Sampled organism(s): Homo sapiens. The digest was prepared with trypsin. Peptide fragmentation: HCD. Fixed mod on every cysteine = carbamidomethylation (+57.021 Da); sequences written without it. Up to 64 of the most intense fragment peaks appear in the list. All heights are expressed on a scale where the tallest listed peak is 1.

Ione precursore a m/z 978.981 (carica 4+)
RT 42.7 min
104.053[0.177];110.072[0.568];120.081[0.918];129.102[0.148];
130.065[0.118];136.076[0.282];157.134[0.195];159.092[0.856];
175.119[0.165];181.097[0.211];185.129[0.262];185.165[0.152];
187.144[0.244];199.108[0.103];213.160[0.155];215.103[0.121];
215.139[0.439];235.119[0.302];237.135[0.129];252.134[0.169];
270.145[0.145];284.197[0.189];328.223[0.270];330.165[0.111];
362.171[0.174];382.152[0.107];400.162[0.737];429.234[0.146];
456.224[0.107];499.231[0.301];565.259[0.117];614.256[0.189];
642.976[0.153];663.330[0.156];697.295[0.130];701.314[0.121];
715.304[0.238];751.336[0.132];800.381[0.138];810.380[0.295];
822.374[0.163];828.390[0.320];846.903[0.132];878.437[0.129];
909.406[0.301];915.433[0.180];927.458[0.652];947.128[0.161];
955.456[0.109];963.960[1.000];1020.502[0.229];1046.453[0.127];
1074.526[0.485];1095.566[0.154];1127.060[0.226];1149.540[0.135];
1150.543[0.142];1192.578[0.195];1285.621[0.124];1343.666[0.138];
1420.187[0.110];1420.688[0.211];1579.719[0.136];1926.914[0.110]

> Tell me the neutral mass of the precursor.
The expression (m/z − 1.00728) × 4 evaluates to 3911.895 Da.

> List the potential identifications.
DFHVDTIVFPTAWMNVLPHLSAVEFHSAWAMGMR (confidence 99%)

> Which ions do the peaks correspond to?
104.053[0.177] M immonium;110.072[0.568] H immonium;120.081[0.918] F immonium;129.102[0.148] unknown;
130.065[0.118] unknown;136.076[0.282] unknown;157.134[0.195] unknown;159.092[0.856] W immonium;
175.119[0.165] y1;181.097[0.211] internal PT-H2O;185.129[0.262] unknown;185.165[0.152] internal IV-CO;
187.144[0.244] internal TI-CO;199.108[0.103] internal PT;213.160[0.155] internal IV;215.103[0.121] internal VD;
215.139[0.439] internal TI;235.119[0.302] internal PH;237.135[0.129] internal HV;252.134[0.169] internal PTA-H2O;
270.145[0.145] internal PTA;284.197[0.189] unknown;328.223[0.270] unknown;330.165[0.111] internal DTI;
362.171[0.174] unknown;382.152[0.107] b3-H2O;400.162[0.737] b3;429.234[0.146] internal VDTI;
456.224[0.107] internal PTAW;499.231[0.301] b4;565.259[0.117] y5;614.256[0.189] b5;
642.976[0.153] y17(3+);663.330[0.156] b12-H2O(2+);697.295[0.130] b6-H2O;701.314[0.121] unknown;
715.304[0.238] b6;751.336[0.132] y6;800.381[0.138] unknown;810.380[0.295] b7-H2O;
822.374[0.163] y7;828.390[0.320] b7;846.903[0.132] y15(2+);878.437[0.129] unknown;
909.406[0.301] y8;915.433[0.180] y16(2+);927.458[0.652] b8;947.128[0.161] y25(3+);
955.456[0.109] unknown;963.960[1.000] y17(2+);1020.502[0.229] y18(2+);1046.453[0.127] unknown;
1074.526[0.485] b9;1095.566[0.154] unknown;1127.060[0.226] y20(2+);1149.540[0.135] unknown;
1150.543[0.142] unknown;1192.578[0.195] y21(2+);1285.621[0.124] y22(2+);1343.666[0.138] b12;
1420.187[0.110] y25(2+);1420.688[0.211] y25(2+) M+1;1579.719[0.136] y14;1926.914[0.110] y17

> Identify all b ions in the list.
b3, b4, b5, b6, b7, b8, b9 and b12.

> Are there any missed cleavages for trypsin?
No site was missed.